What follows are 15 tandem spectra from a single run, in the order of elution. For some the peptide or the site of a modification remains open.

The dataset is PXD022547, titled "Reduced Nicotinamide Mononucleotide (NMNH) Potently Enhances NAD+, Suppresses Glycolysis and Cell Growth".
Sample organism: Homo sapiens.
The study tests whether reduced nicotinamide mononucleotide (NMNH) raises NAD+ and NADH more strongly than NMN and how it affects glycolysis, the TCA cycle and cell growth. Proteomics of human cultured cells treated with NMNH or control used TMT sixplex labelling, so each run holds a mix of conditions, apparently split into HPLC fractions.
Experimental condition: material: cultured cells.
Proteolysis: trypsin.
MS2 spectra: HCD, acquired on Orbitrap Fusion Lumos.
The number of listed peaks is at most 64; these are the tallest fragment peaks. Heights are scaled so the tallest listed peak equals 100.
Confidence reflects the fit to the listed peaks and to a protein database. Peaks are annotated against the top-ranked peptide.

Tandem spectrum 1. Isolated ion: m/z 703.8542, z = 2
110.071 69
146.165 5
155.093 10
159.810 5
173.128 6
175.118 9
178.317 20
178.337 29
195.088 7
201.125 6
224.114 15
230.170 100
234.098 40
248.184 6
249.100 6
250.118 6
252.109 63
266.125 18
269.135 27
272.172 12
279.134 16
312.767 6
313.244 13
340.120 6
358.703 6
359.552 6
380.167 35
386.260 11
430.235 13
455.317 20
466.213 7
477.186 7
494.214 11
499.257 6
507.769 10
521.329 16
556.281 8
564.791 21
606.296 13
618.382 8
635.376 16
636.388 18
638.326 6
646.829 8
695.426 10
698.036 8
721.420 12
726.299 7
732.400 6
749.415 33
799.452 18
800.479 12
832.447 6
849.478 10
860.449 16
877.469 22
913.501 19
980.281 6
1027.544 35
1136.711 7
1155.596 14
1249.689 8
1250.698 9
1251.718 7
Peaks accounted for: {"imm(H)": 110.071, "a3": 224.114, "tag ion": 230.170, "b3-H2O": 234.098, "b3": 252.109, "y2": 279.134, "b4": 380.167, "a5": 466.213, "b5-NH3": 477.186, "b5": 494.214, "b8-NH3²⁺": 556.281, "b8²⁺": 564.791, "y3-H2O": 618.382, "internal NYK[TMT6plex]": 635.376, "y3": 636.388, "y8-NH3²⁺": 638.326, "y8²⁺": 646.829, "internal NNYK[TMT6plex]": 749.415, "y4": 799.452, "y5": 913.501, "y6": 1027.544, "y7": 1155.596}
Peptide candidates:
1. GGHQNNYK[TMT6plex]PY: 0.99
Error: -0.2 ppm
Residues the ladder does not order: P9-Y10

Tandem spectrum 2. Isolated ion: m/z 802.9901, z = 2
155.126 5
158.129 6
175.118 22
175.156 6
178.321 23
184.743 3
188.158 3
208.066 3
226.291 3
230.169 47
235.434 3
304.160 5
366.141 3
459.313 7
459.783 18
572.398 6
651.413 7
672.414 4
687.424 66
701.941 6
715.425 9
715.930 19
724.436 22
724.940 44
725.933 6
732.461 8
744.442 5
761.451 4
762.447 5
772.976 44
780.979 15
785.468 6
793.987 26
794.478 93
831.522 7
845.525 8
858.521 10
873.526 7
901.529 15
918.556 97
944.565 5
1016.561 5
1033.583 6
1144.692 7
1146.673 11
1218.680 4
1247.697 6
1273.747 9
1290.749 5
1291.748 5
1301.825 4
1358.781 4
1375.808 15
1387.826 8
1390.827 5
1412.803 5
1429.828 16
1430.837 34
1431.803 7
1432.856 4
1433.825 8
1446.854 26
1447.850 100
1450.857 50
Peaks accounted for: {"y1": 175.118, "tag ion": 230.169, "y2": 304.160, "b2": 459.313, "y6²⁺": 459.783, "b3": 572.398, "b8²⁺": 651.413, "b4": 687.424, "y4-NH3": 715.425, "b9²⁺": 715.930, "y4": 732.461, "prec-H2O²⁺": 793.987, "prec-NH3²⁺": 794.478, "y5": 831.522, "a6": 845.525, "b6": 873.526, "y6-NH3": 901.529, "y6": 918.556, "b7": 944.565, "y7-NH3": 1016.561, "y7": 1033.583, "y8": 1146.673, "y9": 1247.697, "b8": 1301.825, "b9": 1430.837}
Peptide candidates:
1. [TMT6plex]-KTLDSVAK[TMT6plex]ER: 0.95
Error: -0.4 ppm
Residues the ladder does not order: none

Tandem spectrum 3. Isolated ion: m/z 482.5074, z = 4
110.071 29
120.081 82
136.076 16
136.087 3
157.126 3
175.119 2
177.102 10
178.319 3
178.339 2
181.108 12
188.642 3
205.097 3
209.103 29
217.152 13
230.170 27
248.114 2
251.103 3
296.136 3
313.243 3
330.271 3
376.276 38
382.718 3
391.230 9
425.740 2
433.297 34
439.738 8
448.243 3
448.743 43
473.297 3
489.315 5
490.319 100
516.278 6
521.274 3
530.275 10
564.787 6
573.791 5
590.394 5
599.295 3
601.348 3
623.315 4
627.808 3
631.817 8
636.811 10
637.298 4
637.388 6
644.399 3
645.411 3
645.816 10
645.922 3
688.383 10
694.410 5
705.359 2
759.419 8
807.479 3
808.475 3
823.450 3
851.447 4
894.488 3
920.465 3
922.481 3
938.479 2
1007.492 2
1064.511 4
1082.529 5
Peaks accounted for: {"imm(H)": 110.071, "imm(F)": 120.081, "imm(Y)": 136.076, "internal GF-CO": 177.102, "a2": 181.108, "y1²⁺": 188.642, "internal GF": 205.097, "b2": 209.103, "y2²⁺": 217.152, "tag ion": 230.170, "internal YS": 251.103, "b3": 296.136, "y1": 376.276, "b5-NH3²⁺": 382.718, "b5²⁺": 391.230, "y2": 433.297, "b6-H2O²⁺": 439.738, "y13⁴⁺": 448.243, "b6²⁺": 448.743, "y3-NH3": 473.297, "y3": 490.319, "b7-H2O²⁺": 521.274, "b7²⁺": 530.275, "b8-H2O²⁺": 564.787, "b8²⁺": 573.791, "internal QK[TMT6plex]D": 601.348, "b10-H2O²⁺": 636.811, "b10-NH3²⁺": 637.298, "y4": 637.388, "b10²⁺": 645.816, "internal SQK[TMT6plex]D": 688.383, "y5": 694.410, "y7-NH3": 851.447}
Peptide candidates:
1. HASQK[TMT6plex]DYSSGFGGK[TMT6plex]: 0.99
Error: +0.2 ppm
Residues the ladder does not order: Q4-K5

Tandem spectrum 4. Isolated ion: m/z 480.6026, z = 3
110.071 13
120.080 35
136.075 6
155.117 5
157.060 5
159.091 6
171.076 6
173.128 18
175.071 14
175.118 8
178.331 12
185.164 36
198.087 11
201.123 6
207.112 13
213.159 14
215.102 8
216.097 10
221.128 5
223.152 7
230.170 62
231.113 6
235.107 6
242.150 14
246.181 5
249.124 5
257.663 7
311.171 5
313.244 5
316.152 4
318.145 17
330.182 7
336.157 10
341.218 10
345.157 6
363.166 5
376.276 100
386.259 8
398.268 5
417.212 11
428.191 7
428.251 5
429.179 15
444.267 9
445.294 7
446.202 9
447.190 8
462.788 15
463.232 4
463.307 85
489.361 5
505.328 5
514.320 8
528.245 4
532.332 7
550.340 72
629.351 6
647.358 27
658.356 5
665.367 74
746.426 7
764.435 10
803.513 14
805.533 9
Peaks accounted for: {"imm(F)": 120.080, "internal SS-H2O": 157.060, "internal TV-CO": 173.128, "internal SS": 175.071, "a2": 185.164, "internal QS-H2O": 198.087, "internal TV": 201.123, "internal SF-CO": 207.112, "b2": 213.159, "internal VD": 215.102, "internal QS": 216.097, "internal FT-CO": 221.128, "y2-H2O²⁺": 223.152, "tag ion": 230.170, "internal FT-H2O": 231.113, "internal SF": 235.107, "internal LQ": 242.150, "internal FT": 249.124, "internal TVD": 316.152, "internal SFT-H2O": 318.145, "internal SFT": 336.157, "b3": 341.218, "internal QSF-H2O": 345.157, "internal QSF": 363.166, "y1": 376.276, "b4": 428.251, "y2-H2O": 445.294, "y2": 463.307, "y3-H2O": 532.332, "y3": 550.340, "y4-H2O": 647.358, "b6-H2O": 658.356, "y4": 665.367, "y5-H2O": 746.426, "y5": 764.435}
Peptide candidates:
1. VLQSFTVDSSK[TMT6plex]: 0.99
Error: -0.7 ppm
Residues the ladder does not order: V1-L2, F5-T6

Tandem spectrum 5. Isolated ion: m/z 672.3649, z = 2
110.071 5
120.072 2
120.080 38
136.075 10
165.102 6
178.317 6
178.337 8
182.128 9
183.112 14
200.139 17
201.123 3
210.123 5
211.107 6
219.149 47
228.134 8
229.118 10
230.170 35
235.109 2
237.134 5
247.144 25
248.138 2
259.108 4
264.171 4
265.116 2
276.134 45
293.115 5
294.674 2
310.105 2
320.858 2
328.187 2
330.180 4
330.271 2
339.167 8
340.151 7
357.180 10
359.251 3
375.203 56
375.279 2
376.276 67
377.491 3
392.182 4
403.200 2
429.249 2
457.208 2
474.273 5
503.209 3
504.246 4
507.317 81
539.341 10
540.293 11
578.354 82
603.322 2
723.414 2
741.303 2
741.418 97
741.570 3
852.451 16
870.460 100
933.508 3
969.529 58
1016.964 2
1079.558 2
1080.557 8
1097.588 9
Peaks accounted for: {"imm(F)": 120.080, "imm(Y)": 136.075, "internal QV-CO": 200.139, "internal VE-CO": 201.123, "internal VE-H2O": 211.107, "a2": 219.149, "internal QV": 228.134, "internal VE": 229.118, "tag ion": 230.170, "internal YA": 235.109, "b2": 247.144, "internal FQ-CO": 248.138, "internal EY-CO": 265.116, "internal FQ": 276.134, "internal EY": 293.115, "internal QVE-H2O": 339.167, "internal QVE": 357.180, "y1-NH3": 359.251, "b3": 375.203, "y1": 376.276, "internal VEY": 392.182, "b4": 474.273, "internal FQVE": 504.246, "y2": 507.317, "y7-H2O²⁺": 540.293, "y3": 578.354, "y4": 741.418, "y5-H2O": 852.451, "y5": 870.460, "y6": 969.529, "y7-NH3": 1080.557, "y7": 1097.588}
Peptide candidates:
1. VFQVEYAMK[TMT6plex]: 0.99
Error: -0.4 ppm
Residues the ladder does not order: V1-F2

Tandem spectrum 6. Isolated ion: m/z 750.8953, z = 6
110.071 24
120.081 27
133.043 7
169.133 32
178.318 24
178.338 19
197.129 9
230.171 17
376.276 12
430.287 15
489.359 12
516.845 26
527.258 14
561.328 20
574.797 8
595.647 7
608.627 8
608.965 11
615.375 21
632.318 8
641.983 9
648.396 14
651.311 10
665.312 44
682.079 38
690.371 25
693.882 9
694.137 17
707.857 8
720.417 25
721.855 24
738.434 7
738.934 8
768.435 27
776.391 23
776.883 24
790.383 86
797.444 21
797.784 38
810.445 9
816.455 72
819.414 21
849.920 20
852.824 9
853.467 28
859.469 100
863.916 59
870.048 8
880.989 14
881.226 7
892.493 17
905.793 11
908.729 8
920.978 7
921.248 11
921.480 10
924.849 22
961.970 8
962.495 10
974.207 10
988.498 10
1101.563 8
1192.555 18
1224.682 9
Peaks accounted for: {"imm(H)": 110.071, "imm(F)": 120.081, "imm(C(cam))": 133.043, "internal PV-CO": 169.133, "internal PV": 197.129, "tag ion": 230.171, "y1": 376.276, "b2": 430.287, "y5²⁺": 516.845, "b12³⁺": 527.258, "b3": 561.328, "b14³⁺": 608.627, "b14³⁺ 13C": 608.965, "y13³⁺": 615.375, "y14³⁺": 648.396, "b10²⁺": 665.312, "y15³⁺": 682.079, "b4": 690.371, "y16³⁺": 720.417, "b11²⁺": 721.855, "y10²⁺": 738.434, "y10²⁺ 13C": 738.934, "y18³⁺": 768.435, "b12²⁺": 790.383, "y19³⁺": 797.444, "y19³⁺ 13C": 797.784, "y20³⁺": 816.455, "b5": 819.414, "y21³⁺": 859.469, "b13²⁺": 863.916, "y22³⁺": 892.493, "y23³⁺": 924.849, "b15²⁺": 961.970, "b9": 1192.555}
Peptide candidates:
1. [TMT6plex]-SIMEEC[Carbamidomethyl]GGVHIHFPVEGSGSDTVVIRGPSSDVEK[TMT6plex]AK[TMT6plex] selected as M+2: 0.99
Residues the ladder does not order: S1-I2, C6-V9, G19-S20, V24-R26, G27-D31, V32-A35

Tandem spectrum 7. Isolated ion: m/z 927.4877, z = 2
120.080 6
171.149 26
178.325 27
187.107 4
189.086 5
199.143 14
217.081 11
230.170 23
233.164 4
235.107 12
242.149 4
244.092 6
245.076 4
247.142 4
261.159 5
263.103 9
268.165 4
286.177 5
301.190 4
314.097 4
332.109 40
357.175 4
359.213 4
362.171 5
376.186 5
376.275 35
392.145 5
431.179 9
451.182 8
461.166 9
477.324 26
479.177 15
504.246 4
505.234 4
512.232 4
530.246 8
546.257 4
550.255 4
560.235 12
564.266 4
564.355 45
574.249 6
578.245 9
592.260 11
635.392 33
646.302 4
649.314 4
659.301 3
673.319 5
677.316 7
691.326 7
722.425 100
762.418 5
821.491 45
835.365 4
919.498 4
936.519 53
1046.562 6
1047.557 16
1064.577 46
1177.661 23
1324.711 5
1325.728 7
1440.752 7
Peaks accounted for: {"imm(F)": 120.080, "a2": 171.149, "internal VS": 187.107, "internal ST": 189.086, "b2": 199.143, "internal SE": 217.081, "tag ion": 230.170, "internal FL-CO": 233.164, "internal DF-CO": 235.107, "internal LQ": 242.149, "internal QD": 244.092, "internal ED": 245.076, "internal FL": 261.159, "internal DF": 263.103, "b3-H2O": 268.165, "b3": 286.177, "internal SED-H2O": 314.097, "internal SED": 332.109, "internal LQD": 357.175, "internal DFL": 376.186, "y1": 376.275, "internal EDF": 392.145, "internal VSED": 431.179, "y2": 477.324, "internal SEDF": 479.177, "internal DFLQ": 504.246, "b5-H2O": 512.232, "b5": 530.246, "y3": 564.355, "y4": 635.392, "a6": 649.314, "b6-H2O": 659.301, "b6": 677.316, "y5": 722.425, "y6": 821.491, "y7-NH3": 919.498, "y7": 936.519, "y8-H2O": 1046.562, "y8-NH3": 1047.557, "y8": 1064.577, "y9": 1177.661}
Peptide candidates:
1. VVSEDFLQDVSASTK[TMT6plex]: 0.99
Error: -0.7 ppm
Residues the ladder does not order: E4-D5

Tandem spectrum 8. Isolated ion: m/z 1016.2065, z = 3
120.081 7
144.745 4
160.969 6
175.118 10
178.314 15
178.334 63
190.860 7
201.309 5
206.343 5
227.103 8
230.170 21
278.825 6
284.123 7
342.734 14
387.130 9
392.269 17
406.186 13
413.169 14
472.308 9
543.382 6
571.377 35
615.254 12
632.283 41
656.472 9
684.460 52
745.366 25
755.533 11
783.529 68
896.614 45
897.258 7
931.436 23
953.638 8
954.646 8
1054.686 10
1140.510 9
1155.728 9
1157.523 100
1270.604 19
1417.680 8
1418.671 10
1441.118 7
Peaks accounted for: {"imm(F)": 120.081, "y1": 175.118, "internal PE": 227.103, "tag ion": 230.170, "internal PEG": 284.123, "b4²⁺": 342.734, "internal PEC[Carbamidomethyl]": 387.130, "b5²⁺": 392.269, "y3": 406.186, "internal PEGE": 413.169, "b2": 472.308, "a3": 543.382, "b3": 571.377, "y5-NH3": 615.254, "y5": 632.283, "b4": 684.460, "y6": 745.366, "a5": 755.533, "b5": 783.529, "b6": 896.614, "y8": 931.436, "b7": 953.638, "b7 13C": 954.646, "b8": 1054.686, "b9": 1155.728, "y10": 1157.523, "y11": 1270.604, "y12": 1417.680, "y12 13C": 1418.671}
Peptide candidates:
1. K[TMT6plex]NVLVIGTTGSQTTFLPEGELPEC[Carbamidomethyl]AR: 0.75
2. [TMT6plex]-KNVLVIGTTGSQTTFLPEGELPEC[Carbamidomethyl]AR: 0.20

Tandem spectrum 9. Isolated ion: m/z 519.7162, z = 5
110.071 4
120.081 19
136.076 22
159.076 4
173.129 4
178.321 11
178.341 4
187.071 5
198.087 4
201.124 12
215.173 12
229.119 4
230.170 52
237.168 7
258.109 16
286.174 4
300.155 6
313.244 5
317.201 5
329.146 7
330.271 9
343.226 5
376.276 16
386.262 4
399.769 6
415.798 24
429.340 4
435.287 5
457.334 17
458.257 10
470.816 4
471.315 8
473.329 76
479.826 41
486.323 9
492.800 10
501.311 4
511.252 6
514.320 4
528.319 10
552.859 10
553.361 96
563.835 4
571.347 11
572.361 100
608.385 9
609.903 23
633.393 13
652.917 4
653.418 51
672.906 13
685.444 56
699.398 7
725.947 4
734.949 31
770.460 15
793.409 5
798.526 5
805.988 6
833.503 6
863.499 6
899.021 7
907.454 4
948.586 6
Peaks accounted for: {"imm(F)": 120.081, "imm(Y)": 136.076, "internal AD-CO": 159.076, "internal SI-CO": 173.129, "internal AD": 187.071, "internal SI": 201.124, "internal DI": 229.119, "tag ion": 230.170, "y2²⁺": 237.168, "internal ADA": 258.109, "internal IAD": 300.155, "internal ADAA": 329.146, "a1": 330.271, "b4²⁺": 343.226, "y1": 376.276, "b5²⁺": 399.769, "y3²⁺": 415.798, "a2": 429.340, "b6²⁺": 435.287, "b2": 457.334, "y4-NH3²⁺": 471.315, "y2": 473.329, "y4²⁺": 479.826, "internal QK[TMT6plex]": 486.323, "b7²⁺": 492.800, "internal YSIF": 511.252, "b8²⁺": 528.319, "y5²⁺": 553.361, "b9²⁺": 563.835, "b3": 572.361, "y6²⁺": 609.903, "internal FQK[TMT6plex]": 633.393, "y7²⁺": 653.418, "b4": 685.444, "y8-H2O²⁺": 725.947, "y8²⁺": 734.949, "b5": 798.526, "y10²⁺": 805.988, "y11²⁺": 863.499, "y12²⁺": 899.021}
Peptide candidates:
1. K[TMT6plex]VDIIADAAYSIFQK[TMT6plex]PK[TMT6plex]: 0.99
Error: -0.2 ppm
Residues the ladder does not order: K1-V2

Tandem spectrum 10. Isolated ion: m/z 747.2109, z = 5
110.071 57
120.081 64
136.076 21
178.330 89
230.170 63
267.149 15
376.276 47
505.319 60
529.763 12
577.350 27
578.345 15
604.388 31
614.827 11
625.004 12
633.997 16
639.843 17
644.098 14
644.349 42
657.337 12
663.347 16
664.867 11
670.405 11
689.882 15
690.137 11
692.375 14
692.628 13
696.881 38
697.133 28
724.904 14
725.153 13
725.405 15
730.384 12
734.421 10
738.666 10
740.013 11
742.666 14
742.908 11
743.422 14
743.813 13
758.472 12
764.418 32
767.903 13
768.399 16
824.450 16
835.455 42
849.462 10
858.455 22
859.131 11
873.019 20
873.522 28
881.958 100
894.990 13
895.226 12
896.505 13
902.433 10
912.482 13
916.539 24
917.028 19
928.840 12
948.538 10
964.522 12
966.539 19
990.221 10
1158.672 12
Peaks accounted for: {"imm(H)": 110.071, "imm(Y)": 136.076, "tag ion": 230.170, "y1": 376.276, "y2": 505.319, "y3": 604.388, "b14³⁺": 633.997, "b4": 730.384, "y9²⁺": 758.472, "y4": 764.418, "b11²⁺": 767.903, "b11²⁺ 13C": 768.399, "b12²⁺": 824.450, "y5": 835.455, "b18³⁺": 858.455, "y11²⁺": 873.019, "y11²⁺ 13C": 873.522, "b13²⁺": 881.958, "b6": 902.433, "y12²⁺": 916.539, "y6": 948.538, "y8": 1158.672}
Peptide candidates:
1. [TMT6plex]-LEEEGDRVITYLDHSTQK[TMT6plex]PLIAC[Carbamidomethyl]VEK[TMT6plex] selected as M+1: 0.98
Residues the ladder does not order: L1-E4, G5-D6, R7-Y11, T16-Q17, P19-L20

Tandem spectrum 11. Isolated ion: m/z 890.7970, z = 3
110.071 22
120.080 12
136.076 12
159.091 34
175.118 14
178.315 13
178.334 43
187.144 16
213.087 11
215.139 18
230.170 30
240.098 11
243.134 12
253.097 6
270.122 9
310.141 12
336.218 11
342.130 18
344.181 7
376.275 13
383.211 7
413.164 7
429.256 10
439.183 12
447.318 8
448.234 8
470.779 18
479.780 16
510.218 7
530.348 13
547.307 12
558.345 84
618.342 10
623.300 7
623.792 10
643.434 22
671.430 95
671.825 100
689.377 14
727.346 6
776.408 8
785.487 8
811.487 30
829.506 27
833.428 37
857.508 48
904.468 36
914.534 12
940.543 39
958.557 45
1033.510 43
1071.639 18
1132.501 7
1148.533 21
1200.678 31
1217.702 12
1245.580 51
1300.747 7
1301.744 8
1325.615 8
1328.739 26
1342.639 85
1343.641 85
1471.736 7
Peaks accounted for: {"imm(W)": 159.091, "y1": 175.118, "internal TL-CO": 187.144, "internal PD": 213.087, "internal TL": 215.139, "tag ion": 230.170, "internal LE": 243.134, "internal PPD": 310.141, "b3²⁺": 336.218, "internal PDE": 342.130, "internal TLE": 344.181, "internal PDEA": 413.164, "b4²⁺": 429.256, "internal PPDE": 439.183, "y3": 448.234, "b5-H2O²⁺": 470.779, "b5²⁺": 479.780, "internal PPDEA": 510.218, "a2": 530.348, "y4": 547.307, "b2": 558.345, "y5": 618.342, "y12²⁺": 623.300, "a3": 643.434, "b3": 671.430, "y13²⁺": 671.825, "y6": 689.377, "y14-NH3²⁺": 727.346, "y7": 776.408, "y8": 833.428, "b4": 857.508, "y9": 904.468, "b5-H2O": 940.543, "b5": 958.557, "y10": 1033.510, "b6": 1071.639, "y11": 1148.533, "b7": 1200.678, "y12": 1245.580, "a8": 1300.747, "a8 13C": 1301.744, "y13-NH3": 1325.615, "b8": 1328.739, "y13": 1342.639, "y13 13C": 1343.641}
Peptide candidates:
1. [TMT6plex]-K[Lactyl]QIWTLEQPPDEAGSAAVC[Carbamidomethyl]LR: 0.75
2. something else: 0.25

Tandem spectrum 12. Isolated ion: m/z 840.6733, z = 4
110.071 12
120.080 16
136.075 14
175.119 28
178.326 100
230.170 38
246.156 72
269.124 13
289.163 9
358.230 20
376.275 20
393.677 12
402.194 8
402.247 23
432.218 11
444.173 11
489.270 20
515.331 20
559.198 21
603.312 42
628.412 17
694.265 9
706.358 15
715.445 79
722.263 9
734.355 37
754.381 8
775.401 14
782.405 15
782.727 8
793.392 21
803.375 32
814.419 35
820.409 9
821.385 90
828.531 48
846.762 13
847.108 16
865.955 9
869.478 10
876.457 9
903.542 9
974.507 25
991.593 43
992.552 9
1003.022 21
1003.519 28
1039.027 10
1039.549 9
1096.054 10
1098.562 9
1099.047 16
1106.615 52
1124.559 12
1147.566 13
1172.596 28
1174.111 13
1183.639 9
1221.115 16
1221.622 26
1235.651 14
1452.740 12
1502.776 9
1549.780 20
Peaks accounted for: {"y1": 175.119, "tag ion": 230.170, "y2": 246.156, "internal PGN": 269.124, "b1": 358.230, "y4": 432.218, "b2": 489.270, "b3": 603.312, "a4": 706.358, "b4": 734.355, "y11²⁺": 754.381, "a5": 793.392, "b5-H2O": 803.375, "y21³⁺": 814.419, "b5": 821.385, "y22³⁺": 846.762, "y13²⁺": 876.457, "y15²⁺": 974.507, "y16²⁺": 1003.022, "y16²⁺ 13C": 1003.519, "y20²⁺": 1172.596, "y21²⁺": 1221.115, "y21²⁺ 13C": 1221.622}
Peptide candidates:
1. [TMT6plex]-QMNMSPPPGNAGPVIMSIEEK[TMT6plex]MEADAR selected as M+1: 0.98
Residues the ladder does not order: P8-A11, P13-V14, I15-M16, S17-E23, A24-D25

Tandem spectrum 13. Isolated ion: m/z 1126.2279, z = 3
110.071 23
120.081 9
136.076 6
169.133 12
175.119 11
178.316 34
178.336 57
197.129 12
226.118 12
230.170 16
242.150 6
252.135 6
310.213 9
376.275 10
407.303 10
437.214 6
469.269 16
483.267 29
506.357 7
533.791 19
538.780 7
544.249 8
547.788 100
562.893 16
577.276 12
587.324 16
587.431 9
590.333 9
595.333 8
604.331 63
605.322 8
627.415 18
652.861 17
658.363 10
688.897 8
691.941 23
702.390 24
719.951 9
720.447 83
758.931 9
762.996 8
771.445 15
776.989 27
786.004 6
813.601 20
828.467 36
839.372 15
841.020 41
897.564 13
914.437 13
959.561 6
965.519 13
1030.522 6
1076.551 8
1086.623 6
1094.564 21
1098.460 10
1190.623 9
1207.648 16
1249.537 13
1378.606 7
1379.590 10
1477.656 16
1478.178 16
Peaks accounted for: {"imm(H)": 110.071, "imm(Y)": 136.076, "internal PV-CO": 169.133, "y1": 175.119, "internal PV": 197.129, "internal PQ": 226.118, "tag ion": 230.170, "internal LQ": 242.150, "internal LPV": 310.213, "internal LGHE": 437.214, "b7²⁺": 483.267, "b8-H2O²⁺": 538.780, "y5": 544.249, "b8²⁺": 547.788, "b3": 587.324, "b9-H2O²⁺": 595.333, "b9²⁺": 604.331, "b10²⁺": 652.861, "b4": 658.363, "b11²⁺": 702.390, "b12²⁺": 758.931, "b5": 771.445, "b6": 828.467, "y8": 914.437, "b7": 965.519, "b8-H2O": 1076.551, "b8": 1094.564, "b9": 1207.648, "y11": 1249.537, "y12": 1378.606}
Peptide candidates:
1. [TMT6plex]-ELDALGHELPVLAPQWEGYDELQTD[Dehydrated]GNR: 0.55
2. [TMT6plex]-ELDALGHELPVLAPQWEGYDELQT[Dehydrated]DGNR: 0.30
3. something else: 0.15

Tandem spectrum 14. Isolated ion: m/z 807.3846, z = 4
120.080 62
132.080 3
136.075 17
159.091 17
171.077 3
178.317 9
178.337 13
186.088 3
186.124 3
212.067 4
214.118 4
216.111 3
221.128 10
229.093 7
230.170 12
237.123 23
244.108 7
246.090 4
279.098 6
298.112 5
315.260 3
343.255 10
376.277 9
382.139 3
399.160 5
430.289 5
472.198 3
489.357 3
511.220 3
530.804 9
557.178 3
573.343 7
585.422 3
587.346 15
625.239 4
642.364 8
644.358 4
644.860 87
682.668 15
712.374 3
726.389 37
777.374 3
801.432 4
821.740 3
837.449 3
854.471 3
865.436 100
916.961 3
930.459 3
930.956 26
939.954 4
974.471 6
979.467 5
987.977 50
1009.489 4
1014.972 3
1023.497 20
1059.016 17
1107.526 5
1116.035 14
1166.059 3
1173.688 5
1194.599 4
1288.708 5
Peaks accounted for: {"imm(F)": 120.080, "imm(Y)": 136.075, "imm(W)": 159.091, "internal NA": 186.088, "internal NV-CO": 186.124, "internal NV": 214.118, "internal GW-CO": 216.111, "internal NN": 229.093, "tag ion": 230.170, "y2": 237.123, "internal GW": 244.108, "internal MN": 246.090, "internal N[Deamidated]Y": 279.098, "a1": 315.260, "b1": 343.255, "b2": 430.289, "internal GWNN": 472.198, "b7²⁺": 530.804, "b8²⁺": 587.346, "b4": 642.364, "b9²⁺": 644.860, "b10²⁺": 726.389, "b12²⁺": 865.436, "b13²⁺": 930.956, "b14-NH3²⁺": 979.467, "b14²⁺": 987.977, "b15²⁺": 1023.497, "b16²⁺": 1059.016, "b17-NH3²⁺": 1107.526, "b17²⁺": 1116.035, "b8": 1173.688, "b9": 1288.708}
Peptide candidates:
1. [TMT6plex]-ISPDRVYIN[Deamidated]YYDMNAANVGWNNSTFA selected as M+1: 0.80
2. something else: 0.20

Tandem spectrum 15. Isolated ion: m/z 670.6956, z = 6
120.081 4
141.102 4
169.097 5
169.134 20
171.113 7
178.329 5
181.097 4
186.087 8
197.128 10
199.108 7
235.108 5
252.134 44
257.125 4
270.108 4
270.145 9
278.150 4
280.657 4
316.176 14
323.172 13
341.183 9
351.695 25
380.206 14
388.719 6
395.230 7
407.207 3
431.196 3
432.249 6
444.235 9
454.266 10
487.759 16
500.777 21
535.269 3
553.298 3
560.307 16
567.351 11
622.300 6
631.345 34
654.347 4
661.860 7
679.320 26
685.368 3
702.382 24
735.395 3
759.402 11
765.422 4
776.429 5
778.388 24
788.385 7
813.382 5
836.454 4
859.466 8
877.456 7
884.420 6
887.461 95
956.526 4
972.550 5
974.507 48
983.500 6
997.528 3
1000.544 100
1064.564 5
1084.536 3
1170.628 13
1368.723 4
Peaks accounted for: {"internal PA-CO": 141.102, "internal PA": 169.097, "internal PV-CO": 169.134, "internal GL": 171.113, "internal PT-H2O": 181.097, "internal GQ": 186.087, "internal PV": 197.128, "internal PT": 199.108, "internal PAT-H2O": 252.134, "internal AGQ": 257.125, "internal PDG": 270.108, "internal PAT": 270.145, "internal PATA": 341.183, "internal PTPV": 395.230, "y3": 407.207, "internal PTMT": 431.196, "b2": 432.249, "internal PATAL": 454.266, "y9²⁺": 487.759, "y4": 535.269, "internal PDGLAV": 553.298, "b3": 560.307, "internal PATALL": 567.351, "y5": 622.300, "b4": 631.345, "y6": 679.320, "b5": 702.382, "y14²⁺": 735.395, "b6": 759.402, "y7": 778.388, "a7": 859.466, "y8": 877.456, "b7": 887.461, "a8": 972.550, "y9": 974.507, "b8": 1000.544, "y11": 1170.628, "y13": 1368.723}
Peptide candidates:
1. [TMT6plex]-AMQAAGQIPATALLPTMTPDGLAVTPTPVPVVGSQMTR selected as M+1: 0.90
Residues the ladder does not order: A1-M2, P9-V24, P26-T27, P28-V29, M36-R38